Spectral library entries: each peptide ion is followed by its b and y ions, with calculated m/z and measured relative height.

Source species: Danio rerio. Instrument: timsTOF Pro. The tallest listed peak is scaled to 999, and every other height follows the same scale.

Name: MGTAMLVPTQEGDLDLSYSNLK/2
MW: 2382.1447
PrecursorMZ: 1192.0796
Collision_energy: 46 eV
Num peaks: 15
260.197 999 y2
361.154 642 b4
374.240 131 y3
461.272 571 y4
492.194 820 b5
605.279 535 b6
624.335 155 y5
704.347 987 b7
711.367 428 y6
824.451 155 y7
902.447 238 b9
939.478 321 y8
1052.562 107 y9
1159.549 131 b11
1167.589 238 y10

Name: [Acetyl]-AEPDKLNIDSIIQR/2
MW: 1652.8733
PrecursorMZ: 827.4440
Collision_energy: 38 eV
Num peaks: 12
416.262 822 y3
529.346 999 y4
583.272 161 b5
616.378 532 y5
696.356 660 b6
731.405 758 y6
810.399 919 b7
844.489 935 y7
923.483 387 b8
958.532 403 y8
1038.510 145 b9
1071.616 177 y9

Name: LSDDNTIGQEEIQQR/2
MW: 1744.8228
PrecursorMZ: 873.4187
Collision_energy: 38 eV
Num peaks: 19
303.178 375 y2
316.150 749 b3
431.177 375 b4
431.236 937 y3
544.320 859 y4
545.220 172 b5
646.268 780 b6
673.363 765 y5
759.352 843 b7
802.405 578 y6
816.373 890 b8
930.464 952 y7
944.432 765 b9
987.485 999 y8
1073.475 827 b10
1100.569 140 y9
1201.617 156 y10
1202.517 718 b11
1315.660 140 y11

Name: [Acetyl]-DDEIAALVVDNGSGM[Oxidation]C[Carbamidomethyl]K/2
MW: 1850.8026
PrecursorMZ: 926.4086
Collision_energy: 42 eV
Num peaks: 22
273.072 132 b2
307.143 26 y2
402.114 813 b3
454.179 45 y3
511.200 229 y4
515.198 859 b4
586.235 994 b5
598.232 97 y5
655.254 111 y6
657.273 999 b6
769.297 97 y7
770.357 352 b7
869.425 272 b8
884.324 498 y8
968.494 73 b9
983.392 361 y9
1082.460 317 y10
1195.545 92 y11
1197.563 24 b11
1266.582 42 y12
1337.619 111 y13
1341.617 85 b13

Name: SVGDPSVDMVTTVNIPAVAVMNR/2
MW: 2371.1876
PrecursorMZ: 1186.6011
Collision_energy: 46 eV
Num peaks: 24
289.162 331 y2
359.156 352 b4
420.202 395 y3
456.209 86 b5
519.271 446 y4
543.241 402 b6
590.308 633 y5
642.309 395 b7
689.376 180 y6
757.336 93 b8
760.413 165 y7
857.466 999 y8
888.377 244 b9
970.550 180 y9
987.445 158 b10
1084.593 446 y10
1088.493 72 b11
1183.662 388 y11
1189.541 194 b12
1284.709 251 y12
1288.609 180 b13
1385.757 86 y13
1402.652 158 b14
1515.736 72 b15

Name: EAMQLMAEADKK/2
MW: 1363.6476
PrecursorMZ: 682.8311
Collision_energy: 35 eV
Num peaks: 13
275.208 852 y2
332.127 132 b3
390.235 691 y3
460.186 279 b4
461.272 602 y4
573.270 588 b5
590.314 691 y5
661.352 999 y6
704.311 323 b6
792.392 279 y7
905.476 661 y8
1033.535 132 y9
1164.575 132 y10